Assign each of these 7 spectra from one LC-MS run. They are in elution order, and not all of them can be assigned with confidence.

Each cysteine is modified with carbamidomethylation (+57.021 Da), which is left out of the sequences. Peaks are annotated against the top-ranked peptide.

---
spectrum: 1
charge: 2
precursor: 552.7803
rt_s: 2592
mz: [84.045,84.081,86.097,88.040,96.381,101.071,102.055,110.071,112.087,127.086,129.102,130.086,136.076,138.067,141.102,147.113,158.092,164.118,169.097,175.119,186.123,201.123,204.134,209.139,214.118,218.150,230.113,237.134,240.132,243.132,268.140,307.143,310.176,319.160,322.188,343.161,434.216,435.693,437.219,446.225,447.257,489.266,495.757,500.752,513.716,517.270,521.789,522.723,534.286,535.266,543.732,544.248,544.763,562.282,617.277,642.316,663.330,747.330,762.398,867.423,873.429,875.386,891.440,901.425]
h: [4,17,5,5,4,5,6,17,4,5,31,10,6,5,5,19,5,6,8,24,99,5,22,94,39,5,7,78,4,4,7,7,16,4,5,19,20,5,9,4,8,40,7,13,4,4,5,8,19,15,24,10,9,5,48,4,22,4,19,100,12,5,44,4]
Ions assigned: y1 +R = 175.119, y4 +AGM = 434.216, y6 +AH = 642.316, y8 +PQ = 867.423, b2 +HV = 237.134, y1-17 = 158.092, a2 = 209.139, imm Q-17 = 84.045, imm Q = 101.071, imm H = 110.071, imm R-17 = 112.087
Possible peptides:
* HVPQAHAGMR selected as M+1, 40%
* none of these, 60%

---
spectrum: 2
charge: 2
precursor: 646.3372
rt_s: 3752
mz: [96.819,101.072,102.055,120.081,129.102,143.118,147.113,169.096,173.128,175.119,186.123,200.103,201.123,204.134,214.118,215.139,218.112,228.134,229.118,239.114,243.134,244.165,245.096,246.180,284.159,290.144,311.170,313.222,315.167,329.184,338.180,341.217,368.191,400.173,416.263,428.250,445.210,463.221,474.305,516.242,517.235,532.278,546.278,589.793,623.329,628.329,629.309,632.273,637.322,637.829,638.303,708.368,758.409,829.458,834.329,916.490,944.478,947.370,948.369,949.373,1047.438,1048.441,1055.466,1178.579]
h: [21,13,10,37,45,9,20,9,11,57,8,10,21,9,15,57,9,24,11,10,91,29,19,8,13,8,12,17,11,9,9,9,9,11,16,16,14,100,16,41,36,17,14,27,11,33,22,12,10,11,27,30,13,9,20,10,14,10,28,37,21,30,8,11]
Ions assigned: y1 +K = 147.113, y2 +P = 244.165, y7 = 758.409, y8 +A = 829.458, y9 +S[Formyl] = 944.478, y10^2 +F = 546.278, y11 +S = 1178.579, y11^2 = 589.793, b2 +IS = 201.123, b4 +FS[Formyl] = 463.221, y1-18 = 129.102, b4-18 = 445.210, b5-18 = 516.242, a2 = 173.128, parent-17^2 = 637.829, imm F = 120.081
Possible peptides:
* ISFS[Formyl]ANNASKPK, 85%
* none of these, 15%

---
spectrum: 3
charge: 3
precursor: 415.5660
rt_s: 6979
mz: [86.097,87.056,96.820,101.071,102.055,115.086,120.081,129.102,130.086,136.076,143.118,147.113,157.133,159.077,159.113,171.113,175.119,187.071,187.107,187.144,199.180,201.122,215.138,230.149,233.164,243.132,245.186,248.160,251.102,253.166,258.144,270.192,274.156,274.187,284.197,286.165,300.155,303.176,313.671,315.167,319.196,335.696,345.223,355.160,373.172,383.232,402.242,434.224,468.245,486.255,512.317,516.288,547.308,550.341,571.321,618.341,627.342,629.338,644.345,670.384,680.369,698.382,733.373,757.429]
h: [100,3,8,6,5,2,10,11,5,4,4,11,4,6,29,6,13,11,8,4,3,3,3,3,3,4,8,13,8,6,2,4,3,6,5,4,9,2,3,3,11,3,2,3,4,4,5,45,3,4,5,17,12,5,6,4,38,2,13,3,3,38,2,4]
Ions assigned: y1 +K = 147.113, y2 +T = 248.160, y3 +A = 319.196, y4 +N[Deamidated] = 434.224, y5 +I = 547.308, y5^2 = 274.156, y6 +A = 618.341, y7 +D = 733.373, b2 +LR = 270.192, b4 +LE = 512.317, b5 +D = 627.342, b6 +A = 698.382, y1-18 = 129.102, y1-17 = 130.086, y2-18 = 230.149, b2-17 = 253.166, b6-18 = 680.369, a6 = 670.384, internal DA-28 = 159.077, internal DA = 187.071, internal LE-28 = 215.138, internal LE = 243.132, internal DAI = 300.155, imm L/I = 86.097, imm E = 102.055
Possible peptides:
* LRLEDAIN[Deamidated]ATK, 90%
* LRIEDALN[Deamidated]ATK, 5%
I/L variants: identical fragment masses.

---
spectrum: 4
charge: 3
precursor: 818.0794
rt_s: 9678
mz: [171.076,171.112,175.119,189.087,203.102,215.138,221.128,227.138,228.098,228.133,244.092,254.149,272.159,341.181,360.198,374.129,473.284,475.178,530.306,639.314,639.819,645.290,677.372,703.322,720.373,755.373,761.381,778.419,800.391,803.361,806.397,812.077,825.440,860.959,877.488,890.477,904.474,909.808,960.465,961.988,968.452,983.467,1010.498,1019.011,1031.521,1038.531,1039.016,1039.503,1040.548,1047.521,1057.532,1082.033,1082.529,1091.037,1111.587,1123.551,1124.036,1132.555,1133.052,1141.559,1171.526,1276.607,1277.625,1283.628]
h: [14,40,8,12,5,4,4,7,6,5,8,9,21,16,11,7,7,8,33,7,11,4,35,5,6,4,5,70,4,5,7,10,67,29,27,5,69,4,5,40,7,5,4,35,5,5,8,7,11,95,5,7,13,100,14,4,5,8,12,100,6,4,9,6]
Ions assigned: y1 +R = 175.119, y3 +GQ = 360.198, y4 +L = 473.284, y5 +G = 530.306, y6 +F = 677.372, y7 +T = 778.419, y8 +V = 877.488, y9 +Y = 1040.548, y10 +A = 1111.587, y12 +GD = 1283.628, y13^2 +R = 720.373, y15^2 +PL = 825.440, y16^2 +A = 860.959, y17^2 +S = 904.474, y18^2 +D = 961.988, y19^2 +N = 1019.011, y20^2 +G = 1047.521, y21^2 +S = 1091.037, y22^2 +T = 1141.559, y22^3 = 761.381, b2 +GI = 171.112, b3 +T = 272.159, y19-17^2 = 1010.498, y20-17^2 = 1039.016, y21-18^2 = 1082.033, y21-17^2 = 1082.529, y22-18^2 = 1132.555, y22-17^2 = 1133.052, b3-18 = 254.149, b4-18 = 341.181, parent-18^3 = 812.077, internal TS-18 = 171.076, internal TS = 189.087, internal IT = 215.138, internal GLG = 228.133, internal GDA = 244.092, internal SGND = 374.129
Possible peptides:
* GITSGNDSAPLRGDAYVTFGLGQR, 99%

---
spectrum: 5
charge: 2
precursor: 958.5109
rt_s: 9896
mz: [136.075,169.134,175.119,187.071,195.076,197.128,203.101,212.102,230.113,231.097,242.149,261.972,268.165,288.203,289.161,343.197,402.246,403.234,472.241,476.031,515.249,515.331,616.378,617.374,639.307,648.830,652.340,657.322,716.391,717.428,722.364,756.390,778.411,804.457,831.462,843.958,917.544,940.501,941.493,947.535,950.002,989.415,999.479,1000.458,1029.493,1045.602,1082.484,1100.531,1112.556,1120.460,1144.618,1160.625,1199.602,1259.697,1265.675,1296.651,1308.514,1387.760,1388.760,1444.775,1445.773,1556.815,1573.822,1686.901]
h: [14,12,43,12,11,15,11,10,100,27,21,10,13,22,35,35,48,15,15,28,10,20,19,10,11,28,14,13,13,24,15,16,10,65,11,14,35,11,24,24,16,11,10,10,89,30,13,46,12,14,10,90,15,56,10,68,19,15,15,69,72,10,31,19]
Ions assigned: y1 +R = 175.119, y2 +N = 289.161, y3 +I = 402.246, y4 +I = 515.331, y5 +T = 616.378, y6 +T = 717.428, y7 +S = 804.457, y8 +L = 917.544, y9 +Q = 1045.602, y10 +D = 1160.625, y11 +V = 1259.697, y12 +Q = 1387.760, y13 +G = 1444.775, y14 +Q[Deamidated] = 1573.822, y15 +L = 1686.901, y15^2 = 843.958, b2 +TQ = 230.113, b3 +L = 343.197, b4 +Q[Deamidated] = 472.241, b6 +GQ = 657.322, b7 +V = 756.390, b9 +DQ = 999.479, b10 +L = 1112.556, b11 +S = 1199.602, y14-18^2 = 778.411, b2-18 = 212.102, b6-18 = 639.307, parent-17^2 = 950.002, internal Q[Deamidated]G = 187.071, internal TT = 203.101, internal QL = 242.149, y12 13C = 1388.760, y13 13C = 1445.773
Possible peptides:
* TQLQ[Deamidated]GQVDQLSTTIINR, 95%

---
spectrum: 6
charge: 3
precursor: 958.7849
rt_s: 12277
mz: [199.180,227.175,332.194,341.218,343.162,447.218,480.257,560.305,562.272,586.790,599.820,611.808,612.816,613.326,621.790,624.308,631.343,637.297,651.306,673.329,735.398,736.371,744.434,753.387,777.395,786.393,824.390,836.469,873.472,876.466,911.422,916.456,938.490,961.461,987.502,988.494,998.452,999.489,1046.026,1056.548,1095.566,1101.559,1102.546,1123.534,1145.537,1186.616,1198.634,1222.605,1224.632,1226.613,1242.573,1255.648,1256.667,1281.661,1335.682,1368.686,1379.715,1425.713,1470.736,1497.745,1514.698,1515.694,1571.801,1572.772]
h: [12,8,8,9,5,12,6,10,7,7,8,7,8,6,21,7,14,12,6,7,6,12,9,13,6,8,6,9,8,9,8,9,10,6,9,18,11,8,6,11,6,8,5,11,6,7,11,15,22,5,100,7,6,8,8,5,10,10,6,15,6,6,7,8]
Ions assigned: y5 = 624.308, y7 +AE = 824.390, y8 +S = 911.422, y9 +S = 998.452, y11 +PF = 1242.573, y11^2 = 621.790, b6 = 753.387, b7 +Y = 916.456, b8 +A = 987.502, b5-17 = 637.297, b6-17 = 736.371, b14-18 = 1514.698, b14-18 13C = 1515.694
Possible peptides:
* QPELWVYANAESGSVPFSSAESTFNR selected as M+1, 90%

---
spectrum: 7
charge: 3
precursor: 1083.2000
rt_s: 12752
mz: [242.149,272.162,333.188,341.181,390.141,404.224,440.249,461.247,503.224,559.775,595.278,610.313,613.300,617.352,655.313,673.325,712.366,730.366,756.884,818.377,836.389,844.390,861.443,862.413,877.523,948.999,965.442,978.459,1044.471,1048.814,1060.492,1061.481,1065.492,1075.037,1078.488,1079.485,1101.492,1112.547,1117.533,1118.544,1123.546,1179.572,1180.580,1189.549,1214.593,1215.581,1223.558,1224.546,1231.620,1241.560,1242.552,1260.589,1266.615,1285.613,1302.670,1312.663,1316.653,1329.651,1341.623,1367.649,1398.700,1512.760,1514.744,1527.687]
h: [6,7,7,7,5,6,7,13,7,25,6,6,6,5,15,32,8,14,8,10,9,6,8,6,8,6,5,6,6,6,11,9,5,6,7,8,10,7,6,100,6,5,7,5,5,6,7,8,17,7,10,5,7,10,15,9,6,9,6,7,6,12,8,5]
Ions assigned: y3 +TGR = 333.188, y4 +A = 404.224, y11 = 1118.544, y11^2 = 559.775, y12 +L = 1231.620, y13 +A = 1302.670, b8 = 730.366, b12 = 1112.547, b14 +TV = 1312.663, y12-17 = 1214.593, y14-17 = 1398.700, y31-17^2 = 1514.744, b4-18 = 341.181, b5-18 = 440.249, b8-18 = 712.366, internal GLA = 242.149
Possible peptides:
* TVSAVSGQPGDLTVQMSDGLALPCGGVLMATGR selected as M+2, 45%
* TVSAVSGQPGDLTVQ[Deamidated]MSDGLALPCGGVLMATGR selected as M+1, 40%
A deamidated peptide is hard to tell from a heavier isotope of the unmodified one.

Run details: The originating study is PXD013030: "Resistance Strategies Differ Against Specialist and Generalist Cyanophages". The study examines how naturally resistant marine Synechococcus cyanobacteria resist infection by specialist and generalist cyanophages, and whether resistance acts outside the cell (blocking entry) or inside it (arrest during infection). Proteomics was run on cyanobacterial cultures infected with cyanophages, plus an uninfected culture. Sample details: organism: Synechococcus; treatment: cyanophage infection. The proteins were cleaved with trypsin. Spectra were acquired by HCD fragmentation; the instrument was Q Exactive.